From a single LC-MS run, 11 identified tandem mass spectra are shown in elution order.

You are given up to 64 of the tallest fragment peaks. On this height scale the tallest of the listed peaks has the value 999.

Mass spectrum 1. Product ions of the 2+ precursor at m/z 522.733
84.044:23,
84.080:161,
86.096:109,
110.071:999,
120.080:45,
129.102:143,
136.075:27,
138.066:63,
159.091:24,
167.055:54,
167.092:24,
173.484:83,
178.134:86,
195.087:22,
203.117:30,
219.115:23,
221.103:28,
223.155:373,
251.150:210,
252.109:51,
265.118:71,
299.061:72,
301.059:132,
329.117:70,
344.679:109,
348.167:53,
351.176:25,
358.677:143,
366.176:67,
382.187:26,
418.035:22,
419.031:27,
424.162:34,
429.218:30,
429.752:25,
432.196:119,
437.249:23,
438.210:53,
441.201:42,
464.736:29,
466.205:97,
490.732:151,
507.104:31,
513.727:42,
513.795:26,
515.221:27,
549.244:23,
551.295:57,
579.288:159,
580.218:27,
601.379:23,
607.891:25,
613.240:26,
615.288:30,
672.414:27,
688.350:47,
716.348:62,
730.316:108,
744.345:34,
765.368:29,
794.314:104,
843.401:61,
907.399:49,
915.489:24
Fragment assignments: H immonium = 110.07, a2 = 223.16, b2 = 251.15, b6 = 579.29, p-CH4SO^2+ = 490.73, b7^2+ = 358.68, b8^2+ = 432.20, L/I immonium = 86.10, y7-CH4SO = 730.32, y7 = 794.31, y2-CH4SO = 265.12, y2 = 329.12, b3 = 366.18, b7 = 716.35, y8-CH4SO = 843.40, a6 = 551.30, b3-H2O = 348.17, int GGH = 252.11, y8 = 907.40, a7 = 688.35, p-H2O^2+ = 513.73, y6-CH4SO = 615.29, Y immonium = 136.08, y5 = 580.22, int VGGH = 351.18, int GH-CO = 167.09, int GH = 195.09
Suggested sequence: HIDVGGHM[Oxidation]Y, 99%
Mods: oxidation on M8
Neutral mass: 1043.451 Da

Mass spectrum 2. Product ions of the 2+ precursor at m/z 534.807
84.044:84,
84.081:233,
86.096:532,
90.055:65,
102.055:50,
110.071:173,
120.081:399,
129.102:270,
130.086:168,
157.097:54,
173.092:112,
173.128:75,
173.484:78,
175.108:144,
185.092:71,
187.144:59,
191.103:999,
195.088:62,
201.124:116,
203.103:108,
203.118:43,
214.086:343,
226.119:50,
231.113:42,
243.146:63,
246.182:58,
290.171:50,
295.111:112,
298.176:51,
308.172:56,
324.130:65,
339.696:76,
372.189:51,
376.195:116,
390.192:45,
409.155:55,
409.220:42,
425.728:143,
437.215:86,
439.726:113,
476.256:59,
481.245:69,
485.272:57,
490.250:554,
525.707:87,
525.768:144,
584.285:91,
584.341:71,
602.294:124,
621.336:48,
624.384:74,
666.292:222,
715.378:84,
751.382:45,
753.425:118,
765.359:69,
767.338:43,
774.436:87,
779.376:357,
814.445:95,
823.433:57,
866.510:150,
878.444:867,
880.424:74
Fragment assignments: L/I immonium = 86.10, K-NH3 immonium = 84.08, H immonium = 110.07, y8 = 866.51, a2 = 175.11, y7 = 753.43, b2 = 203.10, E-H2O immonium = 84.04, y6 = 624.38, b2-H2O = 185.09, y2 = 246.18, b8 = 823.43, b3-H2O = 298.18, E immonium = 102.06
Suggested sequence: TTLEGHLAKV, 90%
Mods: none
Neutral mass: 1067.599 Da

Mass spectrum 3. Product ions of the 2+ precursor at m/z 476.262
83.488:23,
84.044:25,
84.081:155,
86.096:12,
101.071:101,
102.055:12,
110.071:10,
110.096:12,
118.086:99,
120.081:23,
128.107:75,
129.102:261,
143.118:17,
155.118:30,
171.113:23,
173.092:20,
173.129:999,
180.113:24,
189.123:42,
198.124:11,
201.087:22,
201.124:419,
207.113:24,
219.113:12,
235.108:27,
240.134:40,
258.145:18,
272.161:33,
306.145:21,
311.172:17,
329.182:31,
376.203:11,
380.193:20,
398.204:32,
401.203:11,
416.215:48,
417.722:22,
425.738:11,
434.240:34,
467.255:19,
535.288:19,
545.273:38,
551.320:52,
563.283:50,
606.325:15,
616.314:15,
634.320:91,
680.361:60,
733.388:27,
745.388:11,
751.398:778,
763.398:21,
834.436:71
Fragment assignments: a2 = 173.13, y7 = 751.40, b2 = 201.12, K-NH3 immonium = 84.08, y1 = 118.09, b8 = 834.44, y6 = 680.36, y5 = 551.32, int AEKS = 416.22, y2 = 189.12, int EK-H2O = 240.13, int KSFA = 434.24, b3 = 272.16, int AEK = 329.18, y7-H2O = 733.39, int SF = 235.11, E-H2O immonium = 84.04, int SF-CO = 207.11, y2-H2O = 171.11, F immonium = 120.08, b8^2+ = 417.72, int AE = 201.09, int SFA = 306.15, b7 = 763.40, int AE-CO = 173.09, p-H2O^2+ = 467.26, int EK = 258.15, int AEK-H2O = 311.17, int FA = 219.11, E immonium = 102.06, y8^2+ = 425.74, b7-H2O = 745.39, y7^2+ = 376.20, b4 = 401.20
Suggested sequence: TVAEKSFAV, 99%
Mods: none
Neutral mass: 950.509 Da

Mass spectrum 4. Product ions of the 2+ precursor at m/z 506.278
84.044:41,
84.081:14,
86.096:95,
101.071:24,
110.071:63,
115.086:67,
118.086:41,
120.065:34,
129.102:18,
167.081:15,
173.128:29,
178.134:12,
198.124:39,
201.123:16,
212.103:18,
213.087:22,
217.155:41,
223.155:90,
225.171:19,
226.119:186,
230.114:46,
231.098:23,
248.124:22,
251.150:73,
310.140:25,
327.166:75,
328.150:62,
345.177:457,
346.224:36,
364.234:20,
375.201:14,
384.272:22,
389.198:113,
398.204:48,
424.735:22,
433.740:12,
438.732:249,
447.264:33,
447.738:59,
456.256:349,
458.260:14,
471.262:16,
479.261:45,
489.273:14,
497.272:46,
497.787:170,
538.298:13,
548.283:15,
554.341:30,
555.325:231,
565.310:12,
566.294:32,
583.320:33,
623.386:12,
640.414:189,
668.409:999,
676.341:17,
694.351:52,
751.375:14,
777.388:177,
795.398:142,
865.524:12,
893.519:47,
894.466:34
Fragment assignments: b8-H2O^2+ = 438.73, b7-H2O = 777.39, b7 = 795.40, b7-H2O^2+ = 389.20, L/I immonium = 86.10, a2 = 223.16, b2 = 251.15, H immonium = 110.07, b8^2+ = 447.74, b6 = 694.35, b7^2+ = 398.20, p-H2O^2+ = 497.27, b4 = 479.26, y2 = 217.16, Q-NH3 immonium = 84.04, y1 = 118.09, b3-H2O = 346.22, b8 = 894.47, b5 = 566.29, Q immonium = 101.07, b3 = 364.23, b6-H2O = 676.34, b5-H2O = 548.28, a5 = 538.30
Suggested sequence: HILDSQTVV, 99%
Mods: none
Neutral mass: 1010.541 Da
Probably co-isolated: RIADVIPQT (2+, m/z 506.79): y1 = 120.07, y2 = 248.12, y3 = 345.18, b4 = 456.26, y4 = 458.26, b5 = 555.33, b6 = 668.41, b8 = 893.52

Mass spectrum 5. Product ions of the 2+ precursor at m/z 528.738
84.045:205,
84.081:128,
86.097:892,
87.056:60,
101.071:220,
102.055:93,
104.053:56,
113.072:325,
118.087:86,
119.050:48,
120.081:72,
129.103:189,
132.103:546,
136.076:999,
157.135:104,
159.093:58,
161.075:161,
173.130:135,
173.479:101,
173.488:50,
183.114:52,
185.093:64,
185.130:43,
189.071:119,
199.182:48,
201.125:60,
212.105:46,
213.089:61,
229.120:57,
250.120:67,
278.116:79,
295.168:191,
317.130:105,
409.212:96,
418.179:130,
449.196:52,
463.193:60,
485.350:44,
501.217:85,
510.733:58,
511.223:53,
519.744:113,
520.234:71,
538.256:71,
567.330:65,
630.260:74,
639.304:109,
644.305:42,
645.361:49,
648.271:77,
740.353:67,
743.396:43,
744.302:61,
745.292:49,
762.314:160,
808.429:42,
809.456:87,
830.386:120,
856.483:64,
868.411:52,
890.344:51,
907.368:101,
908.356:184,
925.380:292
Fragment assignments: Y immonium = 136.08, L/I immonium = 86.10, y1 = 132.10, b8 = 925.38, Q immonium = 101.07, E-H2O immonium = 84.05, y2 = 295.17, b8-NH3 = 908.36, a2 = 161.08, b7 = 762.31, b4 = 418.18, b2 = 189.07, y5 = 639.30, b3 = 317.13, b8-H2O = 907.37, y3 = 409.21, E immonium = 102.06, b5-H2O = 501.22, int NY = 278.12, b6 = 648.27, b6-H2O = 630.26, y4 = 538.26, y6 = 740.35, int NY-CO = 250.12, b7-H2O = 744.30, N immonium = 87.06, M immonium = 104.05, y7 = 868.41, b7-NH3 = 745.29
Suggested sequence: GMQTTENYL, 99%
Mods: none
Neutral mass: 1055.461 Da

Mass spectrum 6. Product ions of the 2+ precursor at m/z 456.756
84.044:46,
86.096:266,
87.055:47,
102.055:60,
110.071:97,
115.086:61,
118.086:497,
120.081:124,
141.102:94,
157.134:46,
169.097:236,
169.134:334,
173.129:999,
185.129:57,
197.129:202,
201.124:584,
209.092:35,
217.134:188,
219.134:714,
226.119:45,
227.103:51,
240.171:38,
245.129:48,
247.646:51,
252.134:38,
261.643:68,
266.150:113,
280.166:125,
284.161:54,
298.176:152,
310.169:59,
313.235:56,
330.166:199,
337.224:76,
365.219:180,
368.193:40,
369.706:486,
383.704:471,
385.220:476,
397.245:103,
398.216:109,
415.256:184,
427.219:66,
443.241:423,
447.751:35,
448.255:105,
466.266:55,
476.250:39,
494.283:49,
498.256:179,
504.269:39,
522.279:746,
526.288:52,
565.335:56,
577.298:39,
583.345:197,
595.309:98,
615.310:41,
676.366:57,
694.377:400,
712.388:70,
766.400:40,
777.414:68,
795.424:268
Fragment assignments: a2 = 173.13, y2 = 219.13, b2 = 201.12, y1 = 118.09, b7 = 694.38, int PV-CO = 169.13, b8 = 795.42, L/I immonium = 86.10, int PA = 169.10, int PV = 197.13, b3 = 330.17, y6 = 583.35, y4 = 415.26, int PAPV = 365.22, b5 = 498.26, int PVT = 298.18, int PVT-H2O = 280.17, int PAP = 266.15, y4-H2O = 397.25, b6 = 595.31, int PA-CO = 141.10, y7 = 712.39, b8-H2O = 777.41, b4 = 427.22, E immonium = 102.06, b7-H2O = 676.37, y6-H2O = 565.34, int PAPVT = 466.27, int EP = 227.10, E-H2O immonium = 84.04, b6-H2O = 577.30, p-H2O^2+ = 447.75, int EP-H2O = 209.09
Suggested sequence: SLEPAPVTV, 99%
Mods: none
Neutral mass: 911.497 Da

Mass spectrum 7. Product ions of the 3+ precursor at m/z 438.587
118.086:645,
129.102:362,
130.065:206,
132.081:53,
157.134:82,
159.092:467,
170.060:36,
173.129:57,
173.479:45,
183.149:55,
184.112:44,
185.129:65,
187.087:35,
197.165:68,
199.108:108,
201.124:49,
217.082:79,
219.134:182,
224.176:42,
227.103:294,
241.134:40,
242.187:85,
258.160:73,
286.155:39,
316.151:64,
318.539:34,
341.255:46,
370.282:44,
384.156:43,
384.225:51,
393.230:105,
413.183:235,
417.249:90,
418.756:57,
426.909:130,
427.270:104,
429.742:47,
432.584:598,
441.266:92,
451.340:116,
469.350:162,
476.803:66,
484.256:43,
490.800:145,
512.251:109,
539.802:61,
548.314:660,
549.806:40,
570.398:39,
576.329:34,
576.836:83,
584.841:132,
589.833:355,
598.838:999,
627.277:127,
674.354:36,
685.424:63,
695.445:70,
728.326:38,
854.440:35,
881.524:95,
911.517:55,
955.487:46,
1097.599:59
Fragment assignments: b10^2+ = 598.84, b9^2+ = 548.31, y1 = 118.09, p-H2O^3+ = 432.58, W immonium = 159.09, b10-H2O^2+ = 589.83, int PE = 227.10, int PEW = 413.18, y2 = 219.13, b4 = 469.35, b8^2+ = 490.80, int PEWVD = 627.28, b4-H2O = 451.34, int VPEW = 512.25, int PE-CO = 199.11, b7 = 881.52, b7^2+ = 441.27, b2 = 242.19, int DT = 217.08, int WV-CO = 258.16, b6 = 695.45, y3-H2O = 316.15, b9-NH3^2+ = 539.80, y2-H2O = 201.12, int LKV = 341.26, b3 = 370.28, b2-H2O = 224.18, int WV = 286.16, int PEWVDT = 728.33
Suggested sequence: KLKVPEWVDTV, 99%
Mods: none
Neutral mass: 1312.739 Da

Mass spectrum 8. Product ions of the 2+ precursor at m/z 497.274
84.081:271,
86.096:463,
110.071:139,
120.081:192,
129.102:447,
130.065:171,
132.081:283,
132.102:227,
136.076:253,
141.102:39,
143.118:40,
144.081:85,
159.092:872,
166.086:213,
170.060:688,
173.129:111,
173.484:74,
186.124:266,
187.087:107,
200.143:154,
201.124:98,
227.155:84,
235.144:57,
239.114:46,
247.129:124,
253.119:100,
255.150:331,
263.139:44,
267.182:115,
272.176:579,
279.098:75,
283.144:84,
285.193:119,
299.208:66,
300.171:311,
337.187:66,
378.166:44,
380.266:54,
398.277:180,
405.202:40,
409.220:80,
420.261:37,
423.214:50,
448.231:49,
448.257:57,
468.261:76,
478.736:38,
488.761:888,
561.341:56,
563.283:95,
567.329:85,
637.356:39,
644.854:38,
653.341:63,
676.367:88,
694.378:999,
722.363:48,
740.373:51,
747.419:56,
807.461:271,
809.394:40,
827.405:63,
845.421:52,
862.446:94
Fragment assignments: y6 = 694.38, p-NH3^2+ = 488.76, W immonium = 159.09, a2 = 272.18, L/I immonium = 86.10, b2 = 300.17, K-NH3 immonium = 84.08, y7 = 807.46, int GK = 186.12, Y immonium = 136.08, y1 = 132.10, int LGKV = 398.28, y2 = 247.13, int GKV = 285.19, b7 = 862.45, y6-H2O = 676.37, b5-NH3 = 567.33, b4-NH3 = 468.26, int YD = 279.10, int LGK = 299.21, int GKVY = 448.26, int VY-CO = 235.14, b6 = 747.42, b7-NH3 = 845.42, b7-NH3^2+ = 423.21, int VY = 263.14, int VYD = 378.17, y5 = 637.36
Suggested sequence: WLGKVYDL, 99%
Mods: none
Neutral mass: 992.533 Da
Probably co-isolated: HTIGPFSSF (2+, m/z 496.75): y1 = 166.09, b2 = 239.11, y2 = 253.12, b4 = 409.22, b6 = 653.34, b7 = 740.37, b8 = 827.41

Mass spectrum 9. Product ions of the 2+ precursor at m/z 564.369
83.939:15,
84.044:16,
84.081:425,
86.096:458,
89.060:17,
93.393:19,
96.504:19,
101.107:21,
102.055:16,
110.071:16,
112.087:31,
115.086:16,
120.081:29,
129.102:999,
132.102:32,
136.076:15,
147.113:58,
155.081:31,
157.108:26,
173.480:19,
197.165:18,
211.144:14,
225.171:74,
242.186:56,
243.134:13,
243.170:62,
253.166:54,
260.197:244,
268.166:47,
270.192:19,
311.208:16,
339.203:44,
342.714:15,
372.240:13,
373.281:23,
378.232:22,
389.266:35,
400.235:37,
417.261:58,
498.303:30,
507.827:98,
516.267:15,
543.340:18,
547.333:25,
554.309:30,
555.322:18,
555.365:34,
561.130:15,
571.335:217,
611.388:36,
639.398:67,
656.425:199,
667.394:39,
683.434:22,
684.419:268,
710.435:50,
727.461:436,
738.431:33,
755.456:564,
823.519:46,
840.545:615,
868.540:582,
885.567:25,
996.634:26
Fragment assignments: a8 = 840.55, b8 = 868.54, b7 = 755.46, L/I immonium = 86.10, a7 = 727.46, K-NH3 immonium = 84.08, b6 = 684.42, y2 = 260.20, b5 = 571.34, a6 = 656.43, y2-NH3 = 243.17, b3 = 417.26, y2-H2O = 242.19, b2-NH3 = 253.17, int PGL = 268.17, int PGLA = 339.20, b6-NH3 = 667.39, b3-NH3 = 400.24, a3 = 389.27, p-H2O^2+ = 555.37, b7-NH3 = 738.43, y1 = 132.10, R-NH3 immonium = 112.09, int PG = 155.08, b5-NH3 = 554.31, F immonium = 120.08, b9 = 996.63, y3 = 373.28, b7^2+ = 378.23, K immonium = 101.11, b2 = 270.19, a5 = 543.34, b6^2+ = 342.71
Suggested sequence: RLFPGLAIKI, 99%
Mods: none
Neutral mass: 1126.723 Da

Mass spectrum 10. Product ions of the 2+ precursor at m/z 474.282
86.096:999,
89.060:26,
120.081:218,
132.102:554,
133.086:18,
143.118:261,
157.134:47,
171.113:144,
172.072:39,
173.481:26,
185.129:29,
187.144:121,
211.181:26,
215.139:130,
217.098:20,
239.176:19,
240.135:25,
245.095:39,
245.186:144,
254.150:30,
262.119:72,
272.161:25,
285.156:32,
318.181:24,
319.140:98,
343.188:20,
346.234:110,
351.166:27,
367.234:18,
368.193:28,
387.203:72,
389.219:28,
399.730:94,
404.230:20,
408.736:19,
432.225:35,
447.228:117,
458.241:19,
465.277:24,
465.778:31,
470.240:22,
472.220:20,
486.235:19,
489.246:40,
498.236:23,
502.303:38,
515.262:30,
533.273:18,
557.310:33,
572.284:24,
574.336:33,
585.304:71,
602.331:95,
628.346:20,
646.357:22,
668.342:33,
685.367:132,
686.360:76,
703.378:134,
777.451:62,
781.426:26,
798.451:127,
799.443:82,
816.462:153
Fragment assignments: L/I immonium = 86.10, y1 = 132.10, a2 = 143.12, F immonium = 120.08, b8 = 816.46, b2 = 171.11, y2 = 245.19, b7 = 703.38, b7-H2O = 685.37, int IT = 215.14, b8-H2O = 798.45, int IT-CO = 187.14, y3 = 346.23, int FNG = 319.14, b6 = 602.33, b8-NH3 = 799.44, int FN = 262.12, b6-NH3 = 585.30, y7 = 777.45, b5 = 489.25, int NG = 172.07, b4 = 432.23, a6 = 574.34, int NGI = 285.16, int GIT-H2O = 254.15, int GIT = 272.16, p-H2O^2+ = 465.28, b3 = 318.18, a4 = 404.23, b5-NH3 = 472.22
Suggested sequence: AVFNGITLL, 99%
Mods: none
Neutral mass: 946.549 Da

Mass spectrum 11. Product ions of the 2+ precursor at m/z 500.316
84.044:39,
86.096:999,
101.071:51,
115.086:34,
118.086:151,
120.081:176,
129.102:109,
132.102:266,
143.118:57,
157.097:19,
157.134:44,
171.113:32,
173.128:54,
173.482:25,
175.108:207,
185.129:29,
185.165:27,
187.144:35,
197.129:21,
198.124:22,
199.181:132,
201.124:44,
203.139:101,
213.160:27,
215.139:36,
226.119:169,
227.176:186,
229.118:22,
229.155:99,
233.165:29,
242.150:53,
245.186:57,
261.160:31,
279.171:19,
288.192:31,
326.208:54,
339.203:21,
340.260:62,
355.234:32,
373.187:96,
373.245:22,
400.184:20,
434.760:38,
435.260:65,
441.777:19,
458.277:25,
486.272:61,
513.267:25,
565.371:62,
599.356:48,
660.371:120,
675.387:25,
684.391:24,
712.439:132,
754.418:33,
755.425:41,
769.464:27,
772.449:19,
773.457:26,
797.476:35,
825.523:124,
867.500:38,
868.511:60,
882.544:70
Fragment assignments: L/I immonium = 86.10, y2 = 175.11, b2 = 227.18, F immonium = 120.08, int PQ = 226.12, y1 = 118.09, b6 = 712.44, a2 = 199.18, b7 = 825.52, y6 = 660.37, int PQF = 373.19, b8 = 882.54, y4 = 435.26, b3 = 340.26, b5 = 565.37, int LPQF = 486.27, int LG-CO = 143.12, Q immonium = 101.07, Q-NH3 immonium = 84.04, int LG = 171.11, y3 = 288.19, int FL = 261.16, int FL-CO = 233.17, y7 = 773.46, int PQ-CO = 198.12, int LPQ = 339.20, y2-H2O = 157.10
Suggested sequence: ILLPQFLGV, 99%
Mods: none
Neutral mass: 998.617 Da

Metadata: Taxon: Homo sapiens. The sample: run type: fraction series; strain: SK-N-MC expressing HLA-A*02:01; material: cells; health: Ewing sarcoma; treatment: interferon gamma; dose: 100 IU/mL; time: 24 h; extract: HLA class I peptides (bb7.2 immunoprecipitation); fraction: 6. No protease was added before measurement. MS2 spectra: HCD, acquired on Orbitrap Fusion.